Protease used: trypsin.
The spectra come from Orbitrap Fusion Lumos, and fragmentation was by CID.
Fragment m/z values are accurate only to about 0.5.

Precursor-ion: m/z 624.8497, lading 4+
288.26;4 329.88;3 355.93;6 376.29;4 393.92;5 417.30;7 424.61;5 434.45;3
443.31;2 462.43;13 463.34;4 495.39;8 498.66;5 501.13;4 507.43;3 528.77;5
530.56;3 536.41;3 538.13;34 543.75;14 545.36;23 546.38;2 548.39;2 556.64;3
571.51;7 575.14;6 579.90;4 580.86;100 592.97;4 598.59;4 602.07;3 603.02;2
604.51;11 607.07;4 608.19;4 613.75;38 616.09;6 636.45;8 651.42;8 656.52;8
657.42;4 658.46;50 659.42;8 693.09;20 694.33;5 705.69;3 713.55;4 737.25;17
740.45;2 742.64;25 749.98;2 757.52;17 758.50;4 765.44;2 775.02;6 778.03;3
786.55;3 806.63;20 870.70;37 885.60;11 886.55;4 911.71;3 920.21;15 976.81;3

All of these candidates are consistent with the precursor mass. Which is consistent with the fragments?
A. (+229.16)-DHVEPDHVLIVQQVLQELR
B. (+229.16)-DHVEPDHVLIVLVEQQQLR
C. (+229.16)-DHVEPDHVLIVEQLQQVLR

Option: A; peptide: (+229.16)-DHVEPDHVLIVQQVLQELR. Looking at matched b and y ions, we get 30 for A, 19 for B and 19 for C.

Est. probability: 99%
Fragment ions: 288.26 y2; 417.30 y3; 545.36 y4; 658.46 y5; 757.52 y6; 885.60 y7; 636.45 b9^2; 693.09 b10^2; 742.64 b11^2; 806.63 b12^2; 538.13 b12^3; 870.70 b13^2; 580.86 b13^3; 920.21 b14^2; 737.25 b17^3; 740.45 y6-NH3; 604.51 y10-H2O^2; 613.75 y10^2 or b14^3; 546.38 y4 13C; 659.42 y5 13C; 758.50 y6 13C; 886.55 y7 13C